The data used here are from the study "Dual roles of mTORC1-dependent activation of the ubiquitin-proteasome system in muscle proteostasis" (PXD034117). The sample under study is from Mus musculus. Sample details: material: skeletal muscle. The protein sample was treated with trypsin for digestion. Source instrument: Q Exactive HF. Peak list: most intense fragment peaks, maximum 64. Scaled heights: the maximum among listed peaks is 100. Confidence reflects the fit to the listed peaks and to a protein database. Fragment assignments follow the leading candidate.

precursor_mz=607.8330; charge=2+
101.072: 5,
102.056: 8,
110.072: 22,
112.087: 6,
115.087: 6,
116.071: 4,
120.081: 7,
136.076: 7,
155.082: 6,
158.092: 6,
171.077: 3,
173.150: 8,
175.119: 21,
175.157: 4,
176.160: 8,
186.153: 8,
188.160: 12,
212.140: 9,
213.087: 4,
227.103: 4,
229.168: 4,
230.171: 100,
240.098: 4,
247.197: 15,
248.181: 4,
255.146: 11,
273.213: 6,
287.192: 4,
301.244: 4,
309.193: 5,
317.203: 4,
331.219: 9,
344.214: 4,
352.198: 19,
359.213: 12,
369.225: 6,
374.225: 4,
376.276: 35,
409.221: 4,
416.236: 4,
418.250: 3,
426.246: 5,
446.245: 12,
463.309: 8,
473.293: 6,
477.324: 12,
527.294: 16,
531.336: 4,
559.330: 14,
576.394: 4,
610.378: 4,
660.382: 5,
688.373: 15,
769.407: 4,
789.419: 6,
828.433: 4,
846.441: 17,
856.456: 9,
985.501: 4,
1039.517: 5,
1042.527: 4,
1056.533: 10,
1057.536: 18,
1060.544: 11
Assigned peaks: [(230.17, "tag ion"), (175.12, "y1"), (352.20, "y3-NH3"), (846.44, "b6"), (527.29, "y5"), (688.37, "b4"), (559.33, "b3"), (359.21, "b1"), (446.25, "b2"), (255.15, "y2-NH3"), (856.46, "y8"), (331.22, "a1"), (102.06, "imm. E"), (369.23, "y3"), (789.42, "b5"), (112.09, "imm. R-NH3"), (158.09, "y1-NH3"), (426.25, "y4"), (660.38, "a4"), (531.34, "a3"), (409.22, "y4-NH3"), (828.43, "b6-H2O"), (418.25, "a2")]
Possible identities:
1) [TMT6plex]-ESLETGPPR | 99%
Chemical formula: C49[13C]4H88N13[15N]O18; Theoretical neutral mass: 1213.6506 Da; Matched intensity: 51%; Bond coverage: 7 of 8; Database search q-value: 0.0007; Protein match: Cardiomyopathy-associated protein 5 (Cmya5, Q70KF4); Location: 434-442; Taxon: Mus musculus; Observed mass: 1213.651 Da; Stretches of unproven order: none